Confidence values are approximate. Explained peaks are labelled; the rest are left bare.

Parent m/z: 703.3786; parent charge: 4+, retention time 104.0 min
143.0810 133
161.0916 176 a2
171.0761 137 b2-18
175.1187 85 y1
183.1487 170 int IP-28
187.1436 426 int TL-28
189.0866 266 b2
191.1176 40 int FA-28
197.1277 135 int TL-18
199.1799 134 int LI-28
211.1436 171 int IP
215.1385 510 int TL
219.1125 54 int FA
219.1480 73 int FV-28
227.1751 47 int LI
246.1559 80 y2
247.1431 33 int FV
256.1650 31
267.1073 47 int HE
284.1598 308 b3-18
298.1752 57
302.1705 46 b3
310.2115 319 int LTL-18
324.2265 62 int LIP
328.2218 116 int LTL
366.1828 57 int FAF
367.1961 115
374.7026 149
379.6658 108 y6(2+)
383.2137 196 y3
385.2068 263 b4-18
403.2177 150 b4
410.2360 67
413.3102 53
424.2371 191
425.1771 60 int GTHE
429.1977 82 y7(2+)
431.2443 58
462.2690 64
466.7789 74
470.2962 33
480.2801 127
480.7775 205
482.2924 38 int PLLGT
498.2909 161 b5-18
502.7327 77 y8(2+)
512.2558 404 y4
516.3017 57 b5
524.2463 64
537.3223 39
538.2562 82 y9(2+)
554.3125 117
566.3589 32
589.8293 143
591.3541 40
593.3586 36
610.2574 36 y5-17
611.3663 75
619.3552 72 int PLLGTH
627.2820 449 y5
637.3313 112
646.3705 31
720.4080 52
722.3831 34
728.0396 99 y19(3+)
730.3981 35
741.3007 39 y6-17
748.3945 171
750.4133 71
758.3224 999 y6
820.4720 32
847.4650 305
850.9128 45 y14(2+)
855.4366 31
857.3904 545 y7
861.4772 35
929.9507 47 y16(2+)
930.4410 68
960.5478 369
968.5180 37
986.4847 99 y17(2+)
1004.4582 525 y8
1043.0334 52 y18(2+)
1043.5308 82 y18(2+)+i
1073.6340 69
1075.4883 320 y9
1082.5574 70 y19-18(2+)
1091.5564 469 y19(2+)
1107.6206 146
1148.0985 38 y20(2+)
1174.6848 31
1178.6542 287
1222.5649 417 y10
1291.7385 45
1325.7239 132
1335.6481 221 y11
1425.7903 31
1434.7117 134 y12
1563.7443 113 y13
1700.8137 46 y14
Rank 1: STLTLIPLLGTHEVIFAFVMDEHAR [99%]
Formula: C129H204N32O36S
Mass error: +0.6 ppm
Bond coverage: 22 of 24
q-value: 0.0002
Measured neutral mass: 2809.485 Da

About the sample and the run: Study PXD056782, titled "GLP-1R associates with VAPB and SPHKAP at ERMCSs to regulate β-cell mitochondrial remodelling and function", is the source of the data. The sample derives from Rattus norvegicus. Recorded for this sample: material: beta cell line (insulinoma cells); extract: anti-FLAG co-immunoprecipitate, on-bead tryptic digest. Peptides were generated by digestion with trypsin. Instrument: Q Exactive; fragmentation: HCD.